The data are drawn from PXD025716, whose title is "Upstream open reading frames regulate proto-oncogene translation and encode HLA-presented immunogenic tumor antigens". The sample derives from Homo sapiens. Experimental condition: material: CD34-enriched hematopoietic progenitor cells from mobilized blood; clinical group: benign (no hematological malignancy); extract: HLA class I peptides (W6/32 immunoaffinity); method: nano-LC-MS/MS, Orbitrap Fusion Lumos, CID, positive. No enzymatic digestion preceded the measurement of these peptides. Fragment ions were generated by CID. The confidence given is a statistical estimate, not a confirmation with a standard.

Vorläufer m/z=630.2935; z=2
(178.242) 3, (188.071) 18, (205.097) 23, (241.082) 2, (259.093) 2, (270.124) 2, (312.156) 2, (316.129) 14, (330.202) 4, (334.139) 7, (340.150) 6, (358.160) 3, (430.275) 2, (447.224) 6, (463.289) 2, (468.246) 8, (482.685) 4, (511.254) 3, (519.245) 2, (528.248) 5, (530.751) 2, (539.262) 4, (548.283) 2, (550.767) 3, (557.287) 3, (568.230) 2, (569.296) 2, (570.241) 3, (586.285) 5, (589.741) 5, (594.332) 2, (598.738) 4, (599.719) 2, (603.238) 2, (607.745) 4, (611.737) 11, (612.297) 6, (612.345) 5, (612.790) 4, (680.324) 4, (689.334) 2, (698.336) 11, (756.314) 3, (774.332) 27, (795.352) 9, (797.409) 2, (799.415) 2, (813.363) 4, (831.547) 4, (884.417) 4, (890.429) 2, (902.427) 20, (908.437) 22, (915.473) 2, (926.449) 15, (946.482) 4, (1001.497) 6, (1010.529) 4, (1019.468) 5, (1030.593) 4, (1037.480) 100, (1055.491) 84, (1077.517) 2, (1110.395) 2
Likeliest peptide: EEVKPDDLEW (0.99)
Elemental formula: C56H82N12O21; Mass error: +0.6 ppm; Matched intensity: 73%; From protein: Selenocysteine insertion sequence-binding protein 2-like (SECISBP2L, Q93073); Residues: 944-953; Species: Homo sapiens; Order not shown by the fragments: P5-D6
Peaks accounted for:
205.097	y1
241.082	b2-H2O
259.093	b2
316.129	y2-H2O
334.139	y2
340.150	b3-H2O
358.160	b3
447.224	y3
468.246	b4-H2O
519.245	b9-H2O²⁺
528.248	b9²⁺
570.241	PDDLE internal
680.324	b6-H2O
698.336	b6
756.314	y6-H2O
774.332	y6
795.352	b7-H2O
813.363	b7
884.417	y7-H2O
902.427	y7
908.437	b8-H2O
926.449	b8
1001.497	y8
1037.480	b9-H2O
1055.491	b9